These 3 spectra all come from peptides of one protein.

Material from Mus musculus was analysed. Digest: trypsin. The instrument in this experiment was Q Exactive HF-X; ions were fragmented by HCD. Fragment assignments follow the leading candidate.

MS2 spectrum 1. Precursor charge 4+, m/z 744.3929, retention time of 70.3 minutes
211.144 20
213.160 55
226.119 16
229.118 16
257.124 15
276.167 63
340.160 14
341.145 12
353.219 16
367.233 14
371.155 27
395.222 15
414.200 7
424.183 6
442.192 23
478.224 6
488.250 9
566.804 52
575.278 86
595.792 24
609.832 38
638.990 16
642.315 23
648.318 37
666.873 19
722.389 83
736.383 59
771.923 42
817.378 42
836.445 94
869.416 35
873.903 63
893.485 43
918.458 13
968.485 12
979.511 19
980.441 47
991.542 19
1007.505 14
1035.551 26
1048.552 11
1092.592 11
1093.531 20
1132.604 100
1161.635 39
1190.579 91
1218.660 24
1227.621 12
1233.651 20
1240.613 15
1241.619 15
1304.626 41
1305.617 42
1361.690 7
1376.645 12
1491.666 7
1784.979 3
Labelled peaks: 276.17 [y2]; 478.22 [y4]; 575.28 [y5]; 817.38 [y7]; 980.44 [y8]; 1093.53 [y9]; 1190.58 [y10]; 595.79 [y10^2]; 1048.55 [b10]; 1161.64 [b11]; 1218.66 [b12]; 609.83 [b12^2]; 722.39 [b14^2]; 771.92 [b15^2]; 836.45 [b16^2]; 1784.98 [b17]; 211.14 [internal LP]; 226.12 [internal PQ]; 229.12 [internal VE]; 340.16 [internal NQP]; 488.25 [internal PLYN]
Candidate peptides:
- AEAAHRILEGLGPQVELPLYNQPSDTR (firm)

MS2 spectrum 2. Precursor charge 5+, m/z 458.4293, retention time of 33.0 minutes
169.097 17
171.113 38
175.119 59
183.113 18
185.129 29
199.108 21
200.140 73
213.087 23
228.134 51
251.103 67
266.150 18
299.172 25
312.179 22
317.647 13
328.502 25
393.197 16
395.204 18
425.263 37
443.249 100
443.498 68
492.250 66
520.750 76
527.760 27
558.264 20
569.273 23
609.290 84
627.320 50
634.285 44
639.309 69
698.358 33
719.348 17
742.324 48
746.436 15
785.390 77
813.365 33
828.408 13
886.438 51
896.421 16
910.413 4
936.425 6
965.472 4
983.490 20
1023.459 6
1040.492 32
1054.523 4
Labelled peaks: 175.12 [y1]; 312.18 [y2]; 425.26 [y3]; 627.32 [y5]; 698.36 [y6]; 785.39 [y7]; 393.20 [y7^2]; 886.44 [y8]; 983.49 [y9]; 492.25 [y9^2]; 328.50 [y9^3]; 1054.52 [y10]; 228.13 [b2]; 299.17 [b3]; 828.41 [b8]; 1040.49 [b10]; 520.75 [b10^2]; 569.27 [b11^2]; 965.47 [y9-H2O]; 1023.46 [b10-NH3]; 609.29 [b12-NH3^2]; 200.14 [a2]; 169.10 [internal AP]; 171.11 [internal PT-CO]; 185.13 [internal LA]; 199.11 [internal PT]; 213.09 [internal PD]; 266.15 [internal PPA]
Candidate peptides:
- NLAPHHASPDPPAPTSASDLHR (firm)

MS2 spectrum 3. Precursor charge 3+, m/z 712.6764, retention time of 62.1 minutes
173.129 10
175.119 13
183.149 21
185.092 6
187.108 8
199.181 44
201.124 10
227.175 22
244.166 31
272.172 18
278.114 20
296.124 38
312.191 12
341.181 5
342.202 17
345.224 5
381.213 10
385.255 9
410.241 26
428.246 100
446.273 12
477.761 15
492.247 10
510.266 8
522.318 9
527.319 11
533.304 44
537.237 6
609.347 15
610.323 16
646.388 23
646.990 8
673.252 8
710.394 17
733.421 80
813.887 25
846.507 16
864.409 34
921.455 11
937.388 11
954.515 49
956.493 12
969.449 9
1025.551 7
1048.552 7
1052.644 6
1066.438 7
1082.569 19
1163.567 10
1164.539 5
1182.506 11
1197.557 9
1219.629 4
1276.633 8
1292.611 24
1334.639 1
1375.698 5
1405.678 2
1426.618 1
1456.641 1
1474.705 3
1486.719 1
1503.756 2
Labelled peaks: 175.12 [y1]; 272.17 [y2]; 385.26 [y3]; 522.32 [y4]; 609.35 [y5]; 710.39 [y6]; 954.52 [y8]; 477.76 [y8^2]; 1025.55 [y9]; 1082.57 [y10]; 1219.63 [y11]; 610.32 [y11^2]; 813.89 [y14^2]; 864.41 [y15^2]; 296.12 [b3]; 1182.51 [b11]; 1426.62 [b13]; 278.11 [b3-H2O]; 492.25 [b5-H2O]; 312.19 [internal PLT]
Candidate peptides:
- (pyro)-QSPLTYEDHGAPFTSHLPR (firm)

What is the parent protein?
Nuclear receptor corepressor 2 (Ncor2, Q9WU42).